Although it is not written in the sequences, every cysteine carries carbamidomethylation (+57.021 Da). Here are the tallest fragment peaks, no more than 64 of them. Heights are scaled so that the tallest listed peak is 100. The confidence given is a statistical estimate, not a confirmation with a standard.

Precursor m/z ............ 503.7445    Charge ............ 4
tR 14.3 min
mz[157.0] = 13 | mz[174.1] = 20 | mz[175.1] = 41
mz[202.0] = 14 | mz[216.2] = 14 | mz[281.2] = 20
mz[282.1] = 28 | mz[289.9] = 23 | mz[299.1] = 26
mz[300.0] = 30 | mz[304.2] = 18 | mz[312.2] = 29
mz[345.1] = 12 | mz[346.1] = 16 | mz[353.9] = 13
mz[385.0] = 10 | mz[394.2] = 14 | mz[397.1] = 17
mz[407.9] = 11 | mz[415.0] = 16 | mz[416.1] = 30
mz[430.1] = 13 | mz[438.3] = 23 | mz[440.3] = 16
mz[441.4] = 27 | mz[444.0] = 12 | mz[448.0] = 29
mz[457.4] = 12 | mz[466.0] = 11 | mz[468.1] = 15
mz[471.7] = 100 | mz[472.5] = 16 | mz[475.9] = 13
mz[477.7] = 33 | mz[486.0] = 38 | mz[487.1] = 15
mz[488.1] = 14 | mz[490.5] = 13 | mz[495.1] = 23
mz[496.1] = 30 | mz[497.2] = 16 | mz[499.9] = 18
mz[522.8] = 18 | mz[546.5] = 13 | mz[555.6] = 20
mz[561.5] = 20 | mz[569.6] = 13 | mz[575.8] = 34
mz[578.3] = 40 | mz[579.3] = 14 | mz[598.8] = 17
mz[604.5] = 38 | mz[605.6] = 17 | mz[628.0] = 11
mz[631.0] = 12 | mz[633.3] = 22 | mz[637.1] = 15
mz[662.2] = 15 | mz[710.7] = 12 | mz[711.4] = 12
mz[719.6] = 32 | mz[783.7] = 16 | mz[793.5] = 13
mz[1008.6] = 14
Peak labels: {"175.1": "y1", "578.3": "y4", "604.5": "y16+++", "719.6": "y12++", "448.0": "y7++", "312.2": "y2", "441.4": "y3", "289.9": "y4++", "174.1": "a2", "561.5": "y9++", "783.7": "y13++", "662.2": "y11++", "202.0": "b2", "579.3": "y4 iso1", "1008.6": "y8", "793.5": "y6", "353.9": "y5++"}
ID: NSSSAKDNSINTSKHEHR, 99%
Mods: none
Precursor mass error: +1.1 ppm
Share of listed intensity explained: 30%
Bond coverage: 13 of 17
Neutral mass: 2010.949 Da

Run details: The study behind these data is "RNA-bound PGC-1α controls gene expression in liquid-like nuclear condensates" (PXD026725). The sample was taken from Mus musculus. The study asks how the C-terminal domain of the transcriptional coactivator PGC-1α binds RNA and assembles protein complexes in muscle cells. Recombinant His-tagged PGC-1α CTD was used to pull down interacting proteins from C2C12 myotube nuclear extracts, with or without RNase treatment, against no-bait controls; TMT proteomics was also performed. The protease used was trypsin. Low-resolution MS/MS; allow 0.5 m/z on fragment masses.